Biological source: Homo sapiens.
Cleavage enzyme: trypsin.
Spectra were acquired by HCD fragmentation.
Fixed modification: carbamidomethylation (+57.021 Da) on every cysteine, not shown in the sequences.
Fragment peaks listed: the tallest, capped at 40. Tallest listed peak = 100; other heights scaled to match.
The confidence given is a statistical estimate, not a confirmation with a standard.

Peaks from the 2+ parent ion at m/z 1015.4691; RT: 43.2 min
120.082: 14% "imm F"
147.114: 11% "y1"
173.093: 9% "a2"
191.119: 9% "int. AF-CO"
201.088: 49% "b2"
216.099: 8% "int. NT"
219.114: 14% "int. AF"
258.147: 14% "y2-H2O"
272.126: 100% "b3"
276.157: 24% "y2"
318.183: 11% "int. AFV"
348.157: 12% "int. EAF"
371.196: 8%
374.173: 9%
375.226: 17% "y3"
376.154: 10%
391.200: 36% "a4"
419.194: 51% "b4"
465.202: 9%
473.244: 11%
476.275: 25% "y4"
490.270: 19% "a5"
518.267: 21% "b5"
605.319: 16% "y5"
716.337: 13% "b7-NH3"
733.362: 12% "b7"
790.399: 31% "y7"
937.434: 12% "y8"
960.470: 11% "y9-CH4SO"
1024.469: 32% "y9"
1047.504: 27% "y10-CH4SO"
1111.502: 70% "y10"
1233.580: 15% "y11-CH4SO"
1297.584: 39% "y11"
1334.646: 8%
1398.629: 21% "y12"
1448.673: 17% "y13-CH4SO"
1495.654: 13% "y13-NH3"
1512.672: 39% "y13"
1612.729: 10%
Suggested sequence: AEAFVNTWSSM(+15.99)GQETVEK (confidence 99%)
Mods: oxidation on M11; Calculated monoisotopic mass: 2028.9099 Da; Precursor mass error: +6.8 ppm; Intensity explained: 93%; From protein: COMM domain-containing protein 10 (COMMD10, Q9Y6G5); Residues: 106-123; Order not shown by the fragments: A1-E2, G12-Q13